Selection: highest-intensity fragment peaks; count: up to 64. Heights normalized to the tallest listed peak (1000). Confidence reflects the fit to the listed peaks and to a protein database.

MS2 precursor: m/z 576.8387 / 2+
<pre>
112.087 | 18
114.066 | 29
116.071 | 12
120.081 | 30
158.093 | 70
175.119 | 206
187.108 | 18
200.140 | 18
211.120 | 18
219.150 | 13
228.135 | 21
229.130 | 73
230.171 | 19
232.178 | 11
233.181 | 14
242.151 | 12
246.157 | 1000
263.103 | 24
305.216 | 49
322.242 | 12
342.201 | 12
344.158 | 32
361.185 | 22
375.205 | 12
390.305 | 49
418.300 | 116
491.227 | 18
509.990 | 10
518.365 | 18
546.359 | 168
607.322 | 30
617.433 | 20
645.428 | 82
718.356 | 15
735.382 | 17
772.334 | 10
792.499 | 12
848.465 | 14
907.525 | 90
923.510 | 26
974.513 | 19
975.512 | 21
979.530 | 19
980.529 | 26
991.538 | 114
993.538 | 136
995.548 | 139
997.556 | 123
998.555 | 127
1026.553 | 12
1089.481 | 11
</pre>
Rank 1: [TMTpro]-LQVFDAR
Confidence: very high
Not ruled out: none found
Chemical formula: C46[13C]7H86N12[15N]2O14 | Monoisotopic mass: 1151.6623 Da | Share of listed intensity explained: 69% | Bonds covered: 6 of 6 | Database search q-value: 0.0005 | Order not fixed by the main ion series: none
Peak annotations: 175.12 [y1]; 246.16 [y2]; 361.19 [y3]; 607.32 [y5]; 735.38 [y6]; 418.30 [b1]; 546.36 [b2]; 645.43 [b3]; 792.50 [b4]; 907.53 [b5]; 158.09 [y1-NH3]; 229.13 [y2-NH3]; 344.16 [y3-NH3]; 491.23 [y4-NH3]; 718.36 [y6-NH3]; 390.31 [a1]; 518.37 [a2]; 617.43 [a3]; 200.14 [int. QV-CO]; 228.14 [int. QV]; 263.10 [int. FD]; 375.21 [int. QVF]; 112.09 [imm. R-NH3]; 120.08 [imm. F]; 305.22 [tag ion]

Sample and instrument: The sample was sourced from Mus musculus. Sample details: strain: Ts65Dn x B6C3F1 offspring; material: cerebral cortex synaptic fraction; extract: Triton-insoluble synaptic fraction. For digestion, trypsin was used. The instrument used was Orbitrap Fusion.